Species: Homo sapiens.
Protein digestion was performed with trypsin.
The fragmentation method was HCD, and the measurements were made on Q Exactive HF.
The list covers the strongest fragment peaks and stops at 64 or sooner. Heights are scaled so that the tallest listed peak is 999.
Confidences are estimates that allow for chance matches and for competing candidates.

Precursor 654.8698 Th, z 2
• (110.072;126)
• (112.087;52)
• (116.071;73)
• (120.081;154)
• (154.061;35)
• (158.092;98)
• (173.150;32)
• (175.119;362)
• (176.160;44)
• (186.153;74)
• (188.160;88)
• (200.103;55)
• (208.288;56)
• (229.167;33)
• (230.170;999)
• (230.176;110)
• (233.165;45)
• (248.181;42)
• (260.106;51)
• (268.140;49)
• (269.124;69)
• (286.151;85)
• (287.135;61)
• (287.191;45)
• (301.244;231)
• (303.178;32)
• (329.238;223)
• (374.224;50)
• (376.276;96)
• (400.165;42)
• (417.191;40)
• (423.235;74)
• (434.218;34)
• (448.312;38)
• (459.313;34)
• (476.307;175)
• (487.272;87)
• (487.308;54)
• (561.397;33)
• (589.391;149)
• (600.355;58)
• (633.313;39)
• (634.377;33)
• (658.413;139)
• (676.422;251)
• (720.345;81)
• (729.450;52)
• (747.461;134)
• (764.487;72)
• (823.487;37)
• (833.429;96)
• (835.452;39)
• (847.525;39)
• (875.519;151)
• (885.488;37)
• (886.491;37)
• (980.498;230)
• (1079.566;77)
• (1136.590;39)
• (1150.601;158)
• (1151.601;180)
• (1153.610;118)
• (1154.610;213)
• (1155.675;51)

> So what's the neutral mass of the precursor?
Mass (neutral) 1307.725 Da, computed as (m/z − 1.00728) × 2.

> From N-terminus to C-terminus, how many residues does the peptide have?
The peptide has 9 residues.

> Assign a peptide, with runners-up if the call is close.
[TMT6plex]-VFLSAQMQR, probability 0.99

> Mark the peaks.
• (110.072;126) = none
• (112.087;52) = immonium R-NH3
• (116.071;73) = none
• (120.081;154) = immonium F
• (154.061;35) = none
• (158.092;98) = y1-NH3
• (173.150;32) = none
• (175.119;362) = y1
• (176.160;44) = none
• (186.153;74) = none
• (188.160;88) = none
• (200.103;55) = int AQ
• (208.288;56) = none
• (229.167;33) = none
• (230.170;999) = tag ion
• (230.176;110) = none
• (233.165;45) = none
• (248.181;42) = none
• (260.106;51) = int QM
• (268.140;49) = none
• (269.124;69) = int SAQ-H2O
• (286.151;85) = y2-NH3
• (287.135;61) = int SAQ
• (287.191;45) = none
• (301.244;231) = a1
• (303.178;32) = y2
• (329.238;223) = b1
• (374.224;50) = none
• (376.276;96) = none
• (400.165;42) = none
• (417.191;40) = y3-NH3
• (423.235;74) = none
• (434.218;34) = y3
• (448.312;38) = a2
• (459.313;34) = none
• (476.307;175) = b2
• (487.272;87) = none
• (487.308;54) = none
• (561.397;33) = a3
• (589.391;149) = b3
• (600.355;58) = none
• (633.313;39) = y5
• (634.377;33) = none
• (658.413;139) = b4-H2O
• (676.422;251) = b4
• (720.345;81) = y6
• (729.450;52) = b5-H2O
• (747.461;134) = b5
• (764.487;72) = none
• (823.487;37) = none
• (833.429;96) = y7
• (835.452;39) = none
• (847.525;39) = a6
• (875.519;151) = b6
• (885.488;37) = none
• (886.491;37) = none
• (980.498;230) = y8
• (1079.566;77) = none
• (1136.590;39) = none
• (1150.601;158) = none
• (1151.601;180) = none
• (1153.610;118) = none
• (1154.610;213) = none
• (1155.675;51) = none